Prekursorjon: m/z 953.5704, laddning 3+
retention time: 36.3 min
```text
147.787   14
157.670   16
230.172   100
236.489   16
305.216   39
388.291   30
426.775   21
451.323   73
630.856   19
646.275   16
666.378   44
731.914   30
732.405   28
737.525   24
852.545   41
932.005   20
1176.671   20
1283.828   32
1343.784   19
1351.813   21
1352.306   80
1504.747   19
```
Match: [+304.2071]-K[+304.2071]DYTSGAMLTGELK[+304.2071]K[+304.2071] (very high, 99%)
PTMs: a TMTpro tag on the N-terminus, a TMTpro tag on K1, a TMTpro tag on K14 and a TMTpro tag on K15; Theoretical neutral mass: 2857.6729 Da; Precursor mass error: +5.7 ppm; Intensity explained: 43%; From protein: Tryptophan--tRNA ligase, cytoplasmic (Wars1, P32921); Species: Mus musculus; Observed mass: 2857.689 Da; Residues whose order the peaks leave open: Y3-G6, M8-L9, T10-E12, L13-K14
Peak labels:
305.216: cleaved tag
426.775: b2++
451.323: y1
630.856: b6++
666.378: b7++
737.525: b1
852.545: b2
932.005: b12++
1283.828: y6

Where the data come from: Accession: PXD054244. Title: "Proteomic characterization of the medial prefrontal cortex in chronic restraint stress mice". organism=Mus musculus. The digest was prepared with trypsin. The instrument in this experiment was Orbitrap Fusion Lumos.